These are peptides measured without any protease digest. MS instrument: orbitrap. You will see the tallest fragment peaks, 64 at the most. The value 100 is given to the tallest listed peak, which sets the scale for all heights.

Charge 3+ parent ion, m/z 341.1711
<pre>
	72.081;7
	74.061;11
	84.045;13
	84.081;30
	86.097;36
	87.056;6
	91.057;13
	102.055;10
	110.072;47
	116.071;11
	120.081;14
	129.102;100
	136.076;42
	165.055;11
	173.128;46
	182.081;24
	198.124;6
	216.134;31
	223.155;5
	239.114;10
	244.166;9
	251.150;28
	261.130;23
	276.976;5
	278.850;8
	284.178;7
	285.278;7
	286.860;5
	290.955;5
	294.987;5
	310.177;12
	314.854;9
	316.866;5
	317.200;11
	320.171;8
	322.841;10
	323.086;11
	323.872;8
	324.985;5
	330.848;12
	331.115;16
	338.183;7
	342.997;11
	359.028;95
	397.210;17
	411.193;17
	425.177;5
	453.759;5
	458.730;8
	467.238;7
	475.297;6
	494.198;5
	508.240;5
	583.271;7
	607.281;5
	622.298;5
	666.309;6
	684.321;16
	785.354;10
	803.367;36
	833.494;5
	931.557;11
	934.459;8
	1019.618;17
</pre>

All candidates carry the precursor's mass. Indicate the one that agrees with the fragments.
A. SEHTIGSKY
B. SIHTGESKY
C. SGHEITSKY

B.

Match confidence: confident
Fragment assignments:
- 182.081: y1+
- 310.177: y2+
- 397.210: y3+
- 583.271: y5+
- 684.321: y6+
- 411.193: y7++
- 934.459: y8+
- 338.183: b3+
- 508.240: y4-H2O+
- 666.309: y6-H2O+
- 803.367: y7-H2O+
- 458.730: y8-H2O++
- 320.171: b3-H2O+
- 607.281: b6-H2O+
- 173.128: a2+
- 425.177: internal HTGE
- 74.061: Imm-T
- 84.045: Imm-E-H2O
- 84.081: Imm-K-NH3
- 86.097: Imm-L/I
- 102.055: Imm-E
- 110.072: Imm-H
- 136.076: Imm-Y